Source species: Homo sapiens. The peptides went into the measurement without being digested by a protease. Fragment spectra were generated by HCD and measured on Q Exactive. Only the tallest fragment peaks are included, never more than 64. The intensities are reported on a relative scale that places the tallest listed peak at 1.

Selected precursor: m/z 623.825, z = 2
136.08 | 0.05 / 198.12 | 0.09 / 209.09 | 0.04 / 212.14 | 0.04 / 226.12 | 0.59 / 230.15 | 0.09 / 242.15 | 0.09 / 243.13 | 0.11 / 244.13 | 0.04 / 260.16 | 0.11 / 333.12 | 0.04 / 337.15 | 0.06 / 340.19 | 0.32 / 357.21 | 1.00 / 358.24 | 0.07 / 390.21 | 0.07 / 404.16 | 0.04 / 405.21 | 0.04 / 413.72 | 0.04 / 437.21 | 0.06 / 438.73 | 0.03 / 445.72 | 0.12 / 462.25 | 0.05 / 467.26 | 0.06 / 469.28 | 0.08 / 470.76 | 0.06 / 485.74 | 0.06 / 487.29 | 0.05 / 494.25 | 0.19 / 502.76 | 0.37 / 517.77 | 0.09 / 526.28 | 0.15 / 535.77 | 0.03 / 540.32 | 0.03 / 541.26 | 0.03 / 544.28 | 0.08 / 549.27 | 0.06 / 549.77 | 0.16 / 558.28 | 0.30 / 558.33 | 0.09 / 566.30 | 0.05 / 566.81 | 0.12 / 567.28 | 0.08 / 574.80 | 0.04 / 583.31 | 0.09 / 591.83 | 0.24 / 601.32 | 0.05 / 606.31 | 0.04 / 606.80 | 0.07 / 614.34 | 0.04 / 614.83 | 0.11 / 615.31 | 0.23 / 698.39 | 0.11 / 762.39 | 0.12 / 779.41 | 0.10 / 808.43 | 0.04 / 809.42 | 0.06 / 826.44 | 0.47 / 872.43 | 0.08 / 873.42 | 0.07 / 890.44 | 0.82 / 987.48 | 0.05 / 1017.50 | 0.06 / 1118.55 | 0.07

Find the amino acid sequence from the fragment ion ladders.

At charge 2+, a precursor m/z of 623.825 gives a neutral mass of 1245.635 Da.

Take water plus a proton (19.018) as the start and read the y series from the C-terminus:
y2 260.16: +241.14 = a gap that may be L/I + Q (this step gives no order)
y3 357.21: +97.05 = P
y? 1017.50: +660.29 = unidentified residues
y? 1118.55: +101.05 = T
Whole peptide (MH+) minus the last y ion: 128.09 = K

Stepping through the b ions from the N-terminus, beginning from a proton (1.007):
b2 230.15: +229.14 = a gap that may be K + T (this step gives no order)
b3 358.24: +128.09 = K
b4 487.29: +129.05 = E
b5 558.33: +71.04 = A
b7 762.39: +204.06 = a gap that may be C + T, or G + M(+15.99) (this step gives no order)
b8 890.44: +128.05 = Q
From the last b ion to the whole peptide (MH+, less water): 338.19 = unidentified residues

These steps get as far as KTKEA[gap 204.06]QP[gap 241.14], leaving the gaps open.

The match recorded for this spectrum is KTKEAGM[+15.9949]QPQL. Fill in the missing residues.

Gap 204.06 -> GM[+15.9949] (204.057)
Gap 241.14 -> QL (241.143)
Total: 1245.639 Da calculated, 1245.635 Da from the precursor.

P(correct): 0.99
Annotated peaks:
y3: 357.21
b8: 890.44
internal QP: 226.12
b8-CH4SO: 826.44
y3-NH3: 340.19
b10++: 558.28
precursor-CH4SO++: 591.83
precursor-NH3++: 615.31
b9++: 494.25
b10-NH3++: 549.77
b8++: 445.72
b7: 762.39
y2: 260.16
precursor-H2O++: 614.83
y2-NH3: 243.13
b5: 558.33
b2: 230.15
y2-H2O: 242.15
internal QP-CO: 198.12
b4-H2O: 469.28
b8-H2O: 872.43
y10: 1118.55
b8-NH3: 873.42
b3: 358.24
b9-NH3++: 485.74
b8-NH3++: 437.21
y9: 1017.50
y4-H2O: 467.26
b10-H2O++: 549.27
b4: 487.29
b2-H2O: 212.14
internal GM[+15.9949]Q: 333.12
internal AGM[+15.9949]Q: 404.16
b5-H2O: 540.32